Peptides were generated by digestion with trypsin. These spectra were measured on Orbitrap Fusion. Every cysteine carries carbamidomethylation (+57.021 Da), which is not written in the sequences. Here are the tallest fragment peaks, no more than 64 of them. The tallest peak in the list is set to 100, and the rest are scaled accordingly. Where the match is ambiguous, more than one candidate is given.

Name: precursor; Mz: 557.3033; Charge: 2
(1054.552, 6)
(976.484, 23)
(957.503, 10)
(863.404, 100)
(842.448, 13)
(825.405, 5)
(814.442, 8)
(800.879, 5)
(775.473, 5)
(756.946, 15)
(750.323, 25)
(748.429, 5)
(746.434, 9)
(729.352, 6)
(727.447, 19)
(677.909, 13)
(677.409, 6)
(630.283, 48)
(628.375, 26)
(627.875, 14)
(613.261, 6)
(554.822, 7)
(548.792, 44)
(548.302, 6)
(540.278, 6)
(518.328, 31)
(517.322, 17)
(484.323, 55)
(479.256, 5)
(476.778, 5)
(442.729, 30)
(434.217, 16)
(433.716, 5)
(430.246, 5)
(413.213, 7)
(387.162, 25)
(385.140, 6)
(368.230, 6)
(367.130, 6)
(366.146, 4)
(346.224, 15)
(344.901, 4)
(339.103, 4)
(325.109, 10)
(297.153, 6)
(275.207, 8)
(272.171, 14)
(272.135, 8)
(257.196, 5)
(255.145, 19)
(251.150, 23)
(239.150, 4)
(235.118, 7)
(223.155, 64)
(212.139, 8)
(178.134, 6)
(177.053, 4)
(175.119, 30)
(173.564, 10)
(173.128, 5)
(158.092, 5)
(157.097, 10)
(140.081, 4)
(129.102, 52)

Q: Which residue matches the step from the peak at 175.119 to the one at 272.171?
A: The difference is 97.052, which corresponds to proline (P), residue mass 97.053.

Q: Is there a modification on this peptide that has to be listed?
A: The answer is no.

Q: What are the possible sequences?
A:
1. RDDKDVLPR, probability 99%

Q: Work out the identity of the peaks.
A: y1-NH3 (158.092); y1 (175.119); y2-NH3 (255.145); b2 (272.135); y2 (272.171); y3-NH3 (368.230); b3 (387.162); b7-NH3²⁺ (413.213); y8²⁺ (479.256); y4 (484.323); parent-H2O²⁺ (548.302); parent-NH3²⁺ (548.792); b5-NH3 (613.261); b5 (630.283); y6 (727.447); b6 (729.352); b7-NH3 (825.405); y8 (957.503)